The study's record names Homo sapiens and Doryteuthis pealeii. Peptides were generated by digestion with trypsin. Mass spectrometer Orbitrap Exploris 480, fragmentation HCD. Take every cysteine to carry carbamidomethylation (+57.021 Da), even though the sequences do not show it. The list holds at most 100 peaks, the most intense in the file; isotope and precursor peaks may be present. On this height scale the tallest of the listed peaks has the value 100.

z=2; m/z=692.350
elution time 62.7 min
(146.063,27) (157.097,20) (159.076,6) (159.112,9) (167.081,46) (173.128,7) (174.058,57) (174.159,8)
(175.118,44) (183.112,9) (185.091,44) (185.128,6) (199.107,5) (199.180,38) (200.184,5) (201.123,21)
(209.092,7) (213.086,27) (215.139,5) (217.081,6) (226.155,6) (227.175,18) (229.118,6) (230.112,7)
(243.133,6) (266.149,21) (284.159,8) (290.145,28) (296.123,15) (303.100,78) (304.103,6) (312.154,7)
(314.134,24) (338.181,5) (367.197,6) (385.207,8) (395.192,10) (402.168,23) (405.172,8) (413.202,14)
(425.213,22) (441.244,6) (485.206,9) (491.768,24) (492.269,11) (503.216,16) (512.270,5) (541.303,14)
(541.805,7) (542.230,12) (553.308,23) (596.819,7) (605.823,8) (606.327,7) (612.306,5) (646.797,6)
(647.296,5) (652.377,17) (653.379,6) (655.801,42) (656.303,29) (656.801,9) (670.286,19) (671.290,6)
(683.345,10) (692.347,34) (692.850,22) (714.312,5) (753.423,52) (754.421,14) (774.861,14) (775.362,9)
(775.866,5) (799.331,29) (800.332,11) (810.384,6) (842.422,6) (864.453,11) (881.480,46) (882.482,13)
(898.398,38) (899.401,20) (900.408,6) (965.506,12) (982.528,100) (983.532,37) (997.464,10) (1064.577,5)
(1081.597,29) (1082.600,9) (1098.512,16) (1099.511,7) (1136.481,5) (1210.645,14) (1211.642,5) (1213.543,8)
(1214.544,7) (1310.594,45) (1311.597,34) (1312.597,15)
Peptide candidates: {"[Acetyl]-MEVTQTVKSYR": "near certain"}
Mods: acetylation on the N-terminus
Chemical formula: C59H98N16O20S
Theoretical neutral mass: 1382.6864 Da
Matched intensity: 51%
Bonds covered: 10 of 10
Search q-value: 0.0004
Protein match: Kinesin light chain (P46825)
Location: 1-11
Precursor neutral mass: 1382.685 Da
Annotation: y1 at 175.118, y2 at 338.181, y3 at 425.213, y4 at 553.308, y5 at 652.377, y6 at 753.423, y7 at 881.480, y7 2+ at 441.244, y8 at 982.528, y8 2+ at 491.768, y9 at 1081.597, y9 2+ at 541.303, y10 at 1210.645, y10 2+ at 605.823, b1 at 174.058, b2 at 303.100, b3 at 402.168, b4 at 503.216, y7-NH3 at 864.453, y8-NH3 at 965.506, y9-NH3 at 1064.577, y10-H2O 2+ at 596.819, b4-H2O at 485.206, b6-H2O at 714.312, a1 at 146.063, parent-H2O 2+ at 683.345, parent 2+ at 692.347, int. VT-CO at 173.128, int. VT-H2O at 183.112, int. VT at 201.123, int. EV at 229.118, int. TQ at 230.112, b2 iso1 at 304.103, y8 2+ iso1 at 492.269, y9 2+ iso1 at 541.805, y10 2+ iso1 at 606.327, y5 iso1 at 653.379, parent 2+ iso1 at 692.850, y6 iso1 at 754.421, y7 iso1 at 882.482, y8 iso1 at 983.532, y9 iso1 at 1082.600, y10 iso1 at 1211.642